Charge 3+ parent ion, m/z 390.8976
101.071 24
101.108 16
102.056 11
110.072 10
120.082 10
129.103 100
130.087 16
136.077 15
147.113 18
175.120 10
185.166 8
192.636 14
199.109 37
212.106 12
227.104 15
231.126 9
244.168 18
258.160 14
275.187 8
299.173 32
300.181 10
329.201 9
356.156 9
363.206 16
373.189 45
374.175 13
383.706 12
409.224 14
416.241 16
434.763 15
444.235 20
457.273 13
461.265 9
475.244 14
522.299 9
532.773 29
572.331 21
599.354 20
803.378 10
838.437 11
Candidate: RTWKPNLQK [99%]
Modified residues: none
Elemental formula: C53H87N17O13
Calculated mass: 1169.6669 Da
Error: +3.4 ppm
Bond coverage: 4 of 8
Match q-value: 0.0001
Neutral mass: 1169.671 Da
Peak identities: {"101.07": "Q immonium", "101.11": "K immonium", "129.10": "y1-H2O", "130.09": "y1-NH3", "147.11": "y1", "258.16": "b2", "300.18": "y5^2+", "383.71": "b6-NH3^2+", "416.24": "a3", "444.24": "b3", "457.27": "y7^2+", "572.33": "b4", "599.35": "y5"}

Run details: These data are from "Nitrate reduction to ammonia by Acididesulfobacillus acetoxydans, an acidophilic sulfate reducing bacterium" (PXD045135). This one is from Acididesulfobacillus acetoxydans. Conditions of this sample: strain: DSM 29876; material: cells; medium: anoxic basal medium with glycerol and yeast extract; time: mid-exponential phase; treatment: nitrate as electron acceptor (20 mM nitrate). Protease: trypsin. Precursors were fragmented using HCD; instrument: Orbitrap Exploris 480.